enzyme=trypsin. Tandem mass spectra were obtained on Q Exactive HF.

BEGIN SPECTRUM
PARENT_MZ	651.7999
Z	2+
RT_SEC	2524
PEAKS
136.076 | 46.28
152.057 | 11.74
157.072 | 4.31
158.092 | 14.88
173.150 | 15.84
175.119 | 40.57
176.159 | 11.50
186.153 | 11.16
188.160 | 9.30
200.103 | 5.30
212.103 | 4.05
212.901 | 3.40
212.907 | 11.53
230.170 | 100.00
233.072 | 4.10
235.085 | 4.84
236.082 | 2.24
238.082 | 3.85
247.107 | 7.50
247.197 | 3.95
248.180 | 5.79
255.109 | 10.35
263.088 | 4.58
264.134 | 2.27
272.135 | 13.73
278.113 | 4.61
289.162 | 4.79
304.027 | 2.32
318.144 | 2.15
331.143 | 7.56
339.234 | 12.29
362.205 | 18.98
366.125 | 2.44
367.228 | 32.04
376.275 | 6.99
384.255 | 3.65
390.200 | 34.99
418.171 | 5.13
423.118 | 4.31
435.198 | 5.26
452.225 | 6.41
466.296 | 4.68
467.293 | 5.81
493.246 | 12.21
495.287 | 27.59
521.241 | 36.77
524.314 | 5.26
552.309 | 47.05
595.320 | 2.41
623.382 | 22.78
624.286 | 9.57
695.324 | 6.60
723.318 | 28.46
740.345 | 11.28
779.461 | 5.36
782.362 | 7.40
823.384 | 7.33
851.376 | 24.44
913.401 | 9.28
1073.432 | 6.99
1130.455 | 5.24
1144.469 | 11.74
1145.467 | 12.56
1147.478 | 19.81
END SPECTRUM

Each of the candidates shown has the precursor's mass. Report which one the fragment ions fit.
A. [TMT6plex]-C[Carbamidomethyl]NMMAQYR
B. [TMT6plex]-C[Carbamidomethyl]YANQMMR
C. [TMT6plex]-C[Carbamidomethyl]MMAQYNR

C fits best. Matches among the b and y ions: 3 for A, 3 for B and 9 for C.

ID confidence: very high, 99%
Fragment annotation: 136.076 is imm(Y), 158.092 is y1-NH3, 175.119 is y1, 230.170 is cleaved tag, 272.135 is y2-NH3, 289.162 is y2, 331.143 is int. MAQ, 362.205 is a1, 390.200 is b1, 435.198 is y3-NH3, 452.225 is y3, 493.246 is a2, 521.241 is b2, 624.286 is a3, 695.324 is a4, 723.318 is b4, 782.362 is y6, 823.384 is a5, 851.376 is b5, 913.401 is y7